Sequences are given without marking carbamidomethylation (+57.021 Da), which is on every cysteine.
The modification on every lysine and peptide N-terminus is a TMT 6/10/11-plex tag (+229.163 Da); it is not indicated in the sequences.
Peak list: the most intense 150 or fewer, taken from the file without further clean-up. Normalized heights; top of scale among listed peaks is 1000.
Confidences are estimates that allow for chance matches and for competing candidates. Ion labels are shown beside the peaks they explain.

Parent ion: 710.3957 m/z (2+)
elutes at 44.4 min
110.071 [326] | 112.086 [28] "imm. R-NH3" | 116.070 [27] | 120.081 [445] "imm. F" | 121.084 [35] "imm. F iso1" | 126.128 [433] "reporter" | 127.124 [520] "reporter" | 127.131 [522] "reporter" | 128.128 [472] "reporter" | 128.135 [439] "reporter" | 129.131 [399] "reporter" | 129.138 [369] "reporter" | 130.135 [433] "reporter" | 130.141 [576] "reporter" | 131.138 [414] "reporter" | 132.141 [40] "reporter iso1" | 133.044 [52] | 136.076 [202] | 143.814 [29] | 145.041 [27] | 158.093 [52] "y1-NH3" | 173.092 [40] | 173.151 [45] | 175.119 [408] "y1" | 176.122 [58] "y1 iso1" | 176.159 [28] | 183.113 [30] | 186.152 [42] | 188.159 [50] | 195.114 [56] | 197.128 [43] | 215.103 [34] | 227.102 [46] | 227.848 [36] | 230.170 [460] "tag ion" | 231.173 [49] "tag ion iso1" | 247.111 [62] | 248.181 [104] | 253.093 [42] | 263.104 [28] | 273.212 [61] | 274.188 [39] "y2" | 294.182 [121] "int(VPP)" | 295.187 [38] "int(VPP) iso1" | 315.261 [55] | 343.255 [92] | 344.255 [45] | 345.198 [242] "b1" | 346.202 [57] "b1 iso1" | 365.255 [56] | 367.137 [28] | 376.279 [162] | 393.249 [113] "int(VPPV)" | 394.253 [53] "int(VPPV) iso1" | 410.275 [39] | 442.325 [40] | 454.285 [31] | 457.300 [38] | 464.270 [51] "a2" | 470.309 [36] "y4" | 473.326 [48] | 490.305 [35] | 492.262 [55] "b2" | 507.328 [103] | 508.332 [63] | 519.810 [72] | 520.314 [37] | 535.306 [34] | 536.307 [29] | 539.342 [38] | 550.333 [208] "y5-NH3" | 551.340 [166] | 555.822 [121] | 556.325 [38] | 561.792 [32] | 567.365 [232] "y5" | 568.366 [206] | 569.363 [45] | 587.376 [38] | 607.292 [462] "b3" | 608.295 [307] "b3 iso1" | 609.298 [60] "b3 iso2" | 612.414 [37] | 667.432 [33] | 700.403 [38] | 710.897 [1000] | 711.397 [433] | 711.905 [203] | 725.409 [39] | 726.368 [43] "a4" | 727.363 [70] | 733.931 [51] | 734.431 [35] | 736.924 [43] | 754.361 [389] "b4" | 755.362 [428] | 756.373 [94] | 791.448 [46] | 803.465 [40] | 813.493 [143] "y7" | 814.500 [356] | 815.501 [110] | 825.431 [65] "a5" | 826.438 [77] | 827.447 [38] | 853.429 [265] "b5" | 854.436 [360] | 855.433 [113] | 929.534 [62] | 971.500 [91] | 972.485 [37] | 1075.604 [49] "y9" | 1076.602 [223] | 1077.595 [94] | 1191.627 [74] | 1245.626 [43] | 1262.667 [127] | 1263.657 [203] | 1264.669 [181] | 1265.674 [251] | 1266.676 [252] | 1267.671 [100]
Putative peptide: DFDFVPPVVR
Est. probability: 0.99
Mods: only the fixed ones
Matched intensity: 52%
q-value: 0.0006
From protein: Complement C3 (C3, P01024)
Position in protein: 1245-1254

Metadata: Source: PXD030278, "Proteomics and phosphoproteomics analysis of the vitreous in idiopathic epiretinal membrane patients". Organism: Homo sapiens. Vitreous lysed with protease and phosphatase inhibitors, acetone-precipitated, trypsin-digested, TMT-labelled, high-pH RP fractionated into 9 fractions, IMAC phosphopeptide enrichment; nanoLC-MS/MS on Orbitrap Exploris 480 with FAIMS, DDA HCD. Sample details: material: vitreous humor. Proteins were proteolysed with trypsin. Fragmentation by HCD; spectra measured on Orbitrap Exploris 480.